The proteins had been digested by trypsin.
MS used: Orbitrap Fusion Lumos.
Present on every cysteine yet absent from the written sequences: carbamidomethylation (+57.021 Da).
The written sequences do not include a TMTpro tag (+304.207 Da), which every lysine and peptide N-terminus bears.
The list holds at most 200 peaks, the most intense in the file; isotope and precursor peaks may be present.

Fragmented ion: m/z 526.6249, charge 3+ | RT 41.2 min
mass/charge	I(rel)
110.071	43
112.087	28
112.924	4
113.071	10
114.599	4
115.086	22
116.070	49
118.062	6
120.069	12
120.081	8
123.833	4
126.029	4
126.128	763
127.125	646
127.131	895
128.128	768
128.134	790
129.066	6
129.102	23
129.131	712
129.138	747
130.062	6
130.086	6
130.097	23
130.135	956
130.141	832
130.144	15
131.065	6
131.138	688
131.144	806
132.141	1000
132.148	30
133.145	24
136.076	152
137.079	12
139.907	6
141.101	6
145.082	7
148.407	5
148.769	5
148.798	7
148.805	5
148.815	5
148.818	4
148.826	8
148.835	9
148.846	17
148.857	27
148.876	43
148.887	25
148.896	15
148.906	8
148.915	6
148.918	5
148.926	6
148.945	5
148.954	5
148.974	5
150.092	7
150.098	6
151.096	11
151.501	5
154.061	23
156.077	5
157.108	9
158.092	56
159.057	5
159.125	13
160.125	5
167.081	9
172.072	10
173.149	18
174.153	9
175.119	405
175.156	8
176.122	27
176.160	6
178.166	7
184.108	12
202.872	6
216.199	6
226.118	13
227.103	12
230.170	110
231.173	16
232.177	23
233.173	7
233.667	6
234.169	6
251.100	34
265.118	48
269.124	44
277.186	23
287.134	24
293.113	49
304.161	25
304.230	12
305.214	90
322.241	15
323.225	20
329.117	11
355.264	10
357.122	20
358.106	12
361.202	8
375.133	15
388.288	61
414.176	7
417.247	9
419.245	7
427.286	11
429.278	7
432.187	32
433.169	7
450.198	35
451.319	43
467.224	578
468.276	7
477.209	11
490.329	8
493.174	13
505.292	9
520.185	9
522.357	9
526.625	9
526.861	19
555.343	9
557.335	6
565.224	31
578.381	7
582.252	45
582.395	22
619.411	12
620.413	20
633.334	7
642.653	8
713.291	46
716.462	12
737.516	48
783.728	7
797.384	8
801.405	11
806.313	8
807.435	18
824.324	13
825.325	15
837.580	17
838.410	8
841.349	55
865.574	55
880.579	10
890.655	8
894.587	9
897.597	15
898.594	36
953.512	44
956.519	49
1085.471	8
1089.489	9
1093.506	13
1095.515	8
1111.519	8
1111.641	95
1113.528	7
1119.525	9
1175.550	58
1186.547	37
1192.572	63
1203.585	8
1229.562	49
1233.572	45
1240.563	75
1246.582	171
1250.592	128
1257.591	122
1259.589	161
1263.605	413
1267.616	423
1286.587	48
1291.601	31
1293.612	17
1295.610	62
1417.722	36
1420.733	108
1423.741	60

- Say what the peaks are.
  - reporter, 132.14
- reporter, 130.14
- reporter, 127.13
- reporter, 130.14
- reporter, 131.14
- reporter, 128.13
- reporter, 128.13
- reporter, 126.13
- reporter, 129.14
- reporter, 129.13
- reporter, 131.14
- reporter, 127.13
- y3, 467.22
- y1, 175.12
- immonium Y, 136.08
- b4, 1111.64
- tag ion, 305.21
- y1-NH3, 158.09
- b2, 865.57
- y6, 841.35
- b1, 737.52
- y5, 713.29
- y4, 582.25
- y3-NH3, 450.20
- y4-NH3, 565.22
- reporter, 132.15
- immonium R-NH3, 112.09
- y1 iso1, 176.12
- y2, 304.16
- reporter, 133.15
- y2-NH3, 287.13
- a2, 837.58
- reporter, 130.14
- internal QMD, 375.13
- y6-NH3, 824.32
- immonium Y iso1, 137.08
- y1-H2O, 157.11
- parent^3+, 526.63

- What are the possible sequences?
  KQMDYER (99%)

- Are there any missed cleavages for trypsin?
  Uncut after K1; total 1.

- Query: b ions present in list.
  b1, b2 and b4.

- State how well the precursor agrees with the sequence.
  Expected m/z 526.6249; deviation 0.0 ppm.

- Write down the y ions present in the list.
  y1, y2, y3, y4, y5 and y6.